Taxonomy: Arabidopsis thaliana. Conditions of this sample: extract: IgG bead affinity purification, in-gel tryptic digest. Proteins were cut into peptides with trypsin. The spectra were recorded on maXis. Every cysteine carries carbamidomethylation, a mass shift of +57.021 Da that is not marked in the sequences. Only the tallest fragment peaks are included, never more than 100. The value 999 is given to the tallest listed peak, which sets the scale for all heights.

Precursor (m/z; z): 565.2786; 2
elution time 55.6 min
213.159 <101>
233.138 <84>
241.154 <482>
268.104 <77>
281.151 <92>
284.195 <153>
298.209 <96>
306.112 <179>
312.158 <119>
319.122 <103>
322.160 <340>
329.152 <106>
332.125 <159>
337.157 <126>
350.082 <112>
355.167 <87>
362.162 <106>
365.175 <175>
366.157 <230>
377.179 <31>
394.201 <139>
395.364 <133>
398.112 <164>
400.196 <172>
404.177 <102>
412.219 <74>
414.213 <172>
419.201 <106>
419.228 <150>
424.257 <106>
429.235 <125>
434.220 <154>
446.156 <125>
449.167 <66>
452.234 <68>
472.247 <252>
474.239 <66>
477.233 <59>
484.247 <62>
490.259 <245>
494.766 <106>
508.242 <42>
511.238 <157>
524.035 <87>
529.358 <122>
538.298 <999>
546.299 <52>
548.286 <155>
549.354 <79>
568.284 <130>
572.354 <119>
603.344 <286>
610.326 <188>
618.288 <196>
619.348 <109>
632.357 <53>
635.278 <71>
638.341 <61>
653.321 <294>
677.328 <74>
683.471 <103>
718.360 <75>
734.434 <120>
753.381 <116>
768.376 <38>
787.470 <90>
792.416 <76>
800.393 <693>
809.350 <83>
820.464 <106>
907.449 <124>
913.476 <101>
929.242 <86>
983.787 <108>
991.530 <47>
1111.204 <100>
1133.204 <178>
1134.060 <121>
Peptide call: DTIFDSLYR (prob. 99%)
Mass error: -2.2 ppm | Share of listed intensity explained: 20% | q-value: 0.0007 | From protein: Nuclear pore complex protein NUP133 (NUP133, F4IGA5) | Protein positions: 905-913 | Protein's organism: Arabidopsis thaliana | Precursor neutral mass: 1128.543 Da
Matched peaks: b3-18 at 312.16, b4 at 477.23, y4 at 538.30, y5 at 653.32, y6 at 800.39, y7 at 913.48